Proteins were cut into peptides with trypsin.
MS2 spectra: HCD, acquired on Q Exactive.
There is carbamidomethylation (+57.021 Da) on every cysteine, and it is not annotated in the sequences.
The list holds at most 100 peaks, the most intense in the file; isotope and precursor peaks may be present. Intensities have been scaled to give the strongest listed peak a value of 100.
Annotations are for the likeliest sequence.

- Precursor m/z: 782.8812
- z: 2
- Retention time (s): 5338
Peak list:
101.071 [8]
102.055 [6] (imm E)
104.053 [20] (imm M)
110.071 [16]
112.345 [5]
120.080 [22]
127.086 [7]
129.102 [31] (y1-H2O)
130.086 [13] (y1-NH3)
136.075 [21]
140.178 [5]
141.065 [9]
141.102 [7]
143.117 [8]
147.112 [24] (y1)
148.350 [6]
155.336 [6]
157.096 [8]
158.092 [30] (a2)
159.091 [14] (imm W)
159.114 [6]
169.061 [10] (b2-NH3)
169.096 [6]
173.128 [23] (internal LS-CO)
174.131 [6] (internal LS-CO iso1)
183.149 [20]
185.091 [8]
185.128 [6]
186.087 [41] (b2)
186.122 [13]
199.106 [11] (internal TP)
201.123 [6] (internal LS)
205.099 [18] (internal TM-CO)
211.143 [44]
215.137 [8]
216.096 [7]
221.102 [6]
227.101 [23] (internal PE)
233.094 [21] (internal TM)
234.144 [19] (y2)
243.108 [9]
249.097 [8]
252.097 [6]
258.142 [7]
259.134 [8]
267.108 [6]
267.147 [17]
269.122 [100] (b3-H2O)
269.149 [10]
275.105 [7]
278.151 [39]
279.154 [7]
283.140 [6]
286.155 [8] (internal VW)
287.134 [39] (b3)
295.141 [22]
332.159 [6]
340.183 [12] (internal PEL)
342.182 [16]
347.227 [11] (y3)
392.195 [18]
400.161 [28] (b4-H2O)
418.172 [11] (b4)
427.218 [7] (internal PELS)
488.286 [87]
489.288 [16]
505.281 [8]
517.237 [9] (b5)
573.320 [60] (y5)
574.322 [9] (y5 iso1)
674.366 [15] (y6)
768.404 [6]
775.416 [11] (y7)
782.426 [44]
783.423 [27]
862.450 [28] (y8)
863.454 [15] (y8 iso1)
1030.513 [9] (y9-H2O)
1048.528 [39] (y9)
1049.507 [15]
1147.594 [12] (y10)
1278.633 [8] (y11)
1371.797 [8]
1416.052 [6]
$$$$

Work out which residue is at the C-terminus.
K (lysine).

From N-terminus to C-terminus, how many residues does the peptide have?
14 amino acid residues.

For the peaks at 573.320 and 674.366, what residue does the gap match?
Subtraction gives 101.046, which matches the residue mass of threonine (T) (101.048).

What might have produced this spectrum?
1) NATMVWSTTPELSK, probability 99%